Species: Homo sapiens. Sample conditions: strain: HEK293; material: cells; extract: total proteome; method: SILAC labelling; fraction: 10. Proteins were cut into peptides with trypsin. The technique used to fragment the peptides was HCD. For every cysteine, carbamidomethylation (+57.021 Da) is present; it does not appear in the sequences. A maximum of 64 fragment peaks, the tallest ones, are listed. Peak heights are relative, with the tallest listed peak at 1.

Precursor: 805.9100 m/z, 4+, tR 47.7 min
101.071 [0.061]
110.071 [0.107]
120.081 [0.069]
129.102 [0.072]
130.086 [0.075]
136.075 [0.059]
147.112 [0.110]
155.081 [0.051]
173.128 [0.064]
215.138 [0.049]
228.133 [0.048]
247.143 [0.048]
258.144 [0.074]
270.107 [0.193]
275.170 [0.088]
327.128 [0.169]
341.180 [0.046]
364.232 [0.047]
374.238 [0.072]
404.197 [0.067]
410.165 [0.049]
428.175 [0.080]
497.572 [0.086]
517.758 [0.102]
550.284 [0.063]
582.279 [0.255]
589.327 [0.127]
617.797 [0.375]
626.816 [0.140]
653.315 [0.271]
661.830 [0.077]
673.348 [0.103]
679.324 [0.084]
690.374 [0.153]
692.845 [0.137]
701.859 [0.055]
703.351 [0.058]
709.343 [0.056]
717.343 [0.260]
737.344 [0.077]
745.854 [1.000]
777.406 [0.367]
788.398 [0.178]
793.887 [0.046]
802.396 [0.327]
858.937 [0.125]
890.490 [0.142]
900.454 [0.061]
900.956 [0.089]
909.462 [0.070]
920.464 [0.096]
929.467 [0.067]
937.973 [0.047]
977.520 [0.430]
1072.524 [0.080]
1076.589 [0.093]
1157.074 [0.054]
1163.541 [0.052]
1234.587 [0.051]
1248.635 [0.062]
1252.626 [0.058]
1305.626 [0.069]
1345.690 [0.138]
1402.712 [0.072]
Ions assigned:
* 147.112 = y1 +K
* 275.170 = y2 +Q
* 374.238 = y3 +V
* 589.327 = y5 +SQ
* 690.374 = y6 +T
* 777.406 = y7 +S
* 890.490 = y8 +L
* 977.520 = y9 +S
* 1076.589 = y10 +V
* 1248.635 = y12 +GD
* 1345.690 = y13 +P
* 673.348 = y13++
* 1402.712 = y14 +G
* 701.859 = y14++
* 550.284 = b4
* 679.324 = b5 +E
* 404.197 = b6++ +Q
* 920.464 = b7 +L
* 517.758 = b8++ +N
* 1163.541 = b9 +E
* 582.279 = b9++
* 1234.587 = b10 +A
* 617.797 = b10++
* 1305.626 = b11 +A
* 653.315 = b11++
* 717.343 = b12++ +Q
* 745.854 = b13++ +G
* 497.572 = b13+++
* 802.396 = b14++ +I
* 858.937 = b15++ +L
* 909.462 = b16++ +T
* 937.973 = b17++ +G
* 1072.524 = b20++ +PGD
* 129.102 = y1-H2O
* 130.086 = y1-NH3
* 258.144 = y2-NH3
* 737.344 = b13-NH3++
* 793.887 = b14-NH3++
* 900.454 = b16-H2O++
* 900.956 = b16-NH3++
* 929.467 = b17-NH3++
* 155.081 = GP internal
* 215.138 = LT internal
* 228.133 = LN internal
* 270.107 = PGD internal
* 327.128 = GPGD internal
* 101.071 = imm(Q)
* 110.071 = imm(H)
Leading candidate: RQQHEQLNEAAQGILTGPGDVSLSTSQVQK at M+1, probable
Elemental formula: C134H223N43O49
Calculated monoisotopic mass: 3218.6280 Da
Explained intensity: 85%
Bond coverage: 24 of 29
Observed mass: 3219.611 Da (M+1 peak)
Residues whose order the peaks leave open: R1-H4, G19-D20, S26-Q27